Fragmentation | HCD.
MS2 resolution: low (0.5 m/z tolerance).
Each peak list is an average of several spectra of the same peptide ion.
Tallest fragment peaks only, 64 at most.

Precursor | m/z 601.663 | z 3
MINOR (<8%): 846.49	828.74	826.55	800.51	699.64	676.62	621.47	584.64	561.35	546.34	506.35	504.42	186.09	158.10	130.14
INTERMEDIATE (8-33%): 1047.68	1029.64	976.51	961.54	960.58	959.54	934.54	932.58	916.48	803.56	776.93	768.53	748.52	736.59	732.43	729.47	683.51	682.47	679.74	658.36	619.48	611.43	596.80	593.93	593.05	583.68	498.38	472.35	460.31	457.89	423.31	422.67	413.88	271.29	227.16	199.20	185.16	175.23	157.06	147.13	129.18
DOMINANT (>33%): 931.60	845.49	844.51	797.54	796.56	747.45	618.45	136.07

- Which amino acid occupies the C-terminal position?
  Arginine, R.

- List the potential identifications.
  - IREVLANYPEGTTALR (confidence 0.99)

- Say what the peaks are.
  136.07 -> imm(Y), 175.23 -> y1, 413.88 -> y8-H2O 2+, 422.67 -> y8 2+, 460.31 -> y4, 498.38 -> b4, 504.42 -> y9 2+, 596.80 -> y11 2+, 611.43 -> b5, 618.45 -> y6, 619.48 -> y6 M+1, 682.47 -> b6, 729.47 -> y7-H2O, 747.45 -> y7, 748.52 -> y7 M+1, 768.53 -> a7, 796.56 -> b7, 797.54 -> b7 M+1, 826.55 -> y8-H2O, 844.51 -> y8, 959.54 -> b8, 960.58 -> b8 M+1

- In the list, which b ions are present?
  b4, b5, b6, b7 and b8.